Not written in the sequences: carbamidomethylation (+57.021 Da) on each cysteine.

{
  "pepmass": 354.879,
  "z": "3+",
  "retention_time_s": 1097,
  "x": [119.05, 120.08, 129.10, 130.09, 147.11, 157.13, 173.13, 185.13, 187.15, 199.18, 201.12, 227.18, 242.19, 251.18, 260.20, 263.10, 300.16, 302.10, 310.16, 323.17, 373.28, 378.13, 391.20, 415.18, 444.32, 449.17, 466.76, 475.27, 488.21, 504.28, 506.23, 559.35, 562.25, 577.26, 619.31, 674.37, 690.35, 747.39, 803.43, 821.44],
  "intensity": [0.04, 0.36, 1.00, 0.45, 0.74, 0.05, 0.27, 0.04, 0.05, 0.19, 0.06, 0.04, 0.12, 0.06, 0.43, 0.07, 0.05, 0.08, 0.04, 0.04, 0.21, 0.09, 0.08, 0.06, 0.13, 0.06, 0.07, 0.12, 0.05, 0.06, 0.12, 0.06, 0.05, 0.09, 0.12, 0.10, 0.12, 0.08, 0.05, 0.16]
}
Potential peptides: {"IKFDDALIK": "99%"}
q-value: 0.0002
Source protein: ABC transporter G family member 2 (PF3D7_1426500, Q8ILJ9)
Residues: 590-598
Protein's organism: Plasmodium falciparum
Observed mass: 1061.615 Da
Order not shown by the fragments: none
What each peak is: {"imm F": 120.08, "y1-H2O": 129.10, "y1-NH3": 130.09, "y1": 147.11, "internal-AL-CO": 157.13, "internal-AL": 185.13, "y3^2": 187.15, "internal-LI-CO": 199.18, "internal-LI": 227.18, "b2": 242.19, "y2": 260.20, "internal-FD": 263.10, "internal-DAL": 300.16, "internal-DDA": 302.10, "b5^2": 310.16, "y3": 373.28, "internal-FDD": 378.13, "internal-KFD": 391.20, "internal-DDAL": 415.18, "y4": 444.32, "internal-FDDA": 449.17, "y8-NH3^2": 466.76, "y8^2": 475.27, "b4": 504.28, "internal-KFDD": 506.23, "y5": 559.35, "b5": 619.31, "y6": 674.37, "b6": 690.35, "b7": 803.43, "y7": 821.44}

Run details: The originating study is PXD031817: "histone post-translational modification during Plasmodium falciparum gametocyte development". In terms of species, the sample is from Plasmodium falciparum 3D7. For digestion, trypsin was used. The data come from Q Exactive Plus.